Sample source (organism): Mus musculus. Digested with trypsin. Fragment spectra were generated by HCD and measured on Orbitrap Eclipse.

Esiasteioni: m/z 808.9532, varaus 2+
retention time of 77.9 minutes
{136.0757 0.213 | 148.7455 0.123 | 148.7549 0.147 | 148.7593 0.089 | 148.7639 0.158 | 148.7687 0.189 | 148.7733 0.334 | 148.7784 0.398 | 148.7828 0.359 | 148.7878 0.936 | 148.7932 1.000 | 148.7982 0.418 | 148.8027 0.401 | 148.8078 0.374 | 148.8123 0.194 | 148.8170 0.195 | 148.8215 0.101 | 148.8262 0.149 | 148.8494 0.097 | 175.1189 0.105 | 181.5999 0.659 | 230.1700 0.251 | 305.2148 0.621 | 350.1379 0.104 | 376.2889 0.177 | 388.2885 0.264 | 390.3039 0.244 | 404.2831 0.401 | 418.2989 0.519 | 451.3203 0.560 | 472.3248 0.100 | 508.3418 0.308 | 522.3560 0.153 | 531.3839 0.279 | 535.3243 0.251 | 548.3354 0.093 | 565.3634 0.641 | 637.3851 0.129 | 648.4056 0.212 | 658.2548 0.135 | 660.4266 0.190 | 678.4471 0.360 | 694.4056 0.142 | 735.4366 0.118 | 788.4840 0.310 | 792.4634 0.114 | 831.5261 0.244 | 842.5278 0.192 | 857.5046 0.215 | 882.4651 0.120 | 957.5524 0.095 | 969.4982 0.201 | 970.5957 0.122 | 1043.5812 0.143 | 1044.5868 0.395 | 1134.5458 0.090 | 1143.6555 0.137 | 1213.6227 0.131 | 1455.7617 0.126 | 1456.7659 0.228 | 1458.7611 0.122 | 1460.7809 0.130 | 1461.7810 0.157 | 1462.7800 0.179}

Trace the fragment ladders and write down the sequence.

Charge 2+ and m/z 808.9532 put the neutral mass of the precursor at 1615.892 Da.

y series read C-terminus first; origin at water plus a proton (19.018):
y1 451.3203: +432.3025 = K(+304.21)
y2 508.3418: +57.0215 = G
y3 637.3851: +129.0433 = E
y4 694.4056: +57.0205 = G
y6 882.4651: +188.0595 = a gap that could be G + M
y7 969.4982: +87.0331 = S
y9 1213.6227: +244.1245 = a gap that could be F + P, or L/I + M
Interval from the last y ion to the full peptide (MH+): 403.28 = V with the terminal +304.21

From the N-terminus, the b series, with one proton (1.007) as its origin:
b1 404.2831: +403.2758 = V with the terminal +304.21
b2 535.3243: +131.0412 = M
b3 648.4056: +113.0813 = L/I
b4 735.4366: +87.0310 = S
b5 792.4634: +57.0268 = G

Across the two ladders, b 792.4634 to the complement of y 694.4056: 131.04 = M

Answer: the peptide is [+304.2071]-VMLSGMGEGK[+304.2071], with calculated mass 1615.892 Da. The masses do not tell L from I, so that choice is not read from the ladders.

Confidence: 99%
Peak annotations:
cleaved tag 305.2148
y1 451.3203
b1 404.2831
y2 508.3418
b2 535.3243
b3 648.4056
y7 969.4982
a1 376.2889
y4 694.4056
y9 1213.6227
y3 637.3851
y6 882.4651
b4 735.4366
b5 792.4634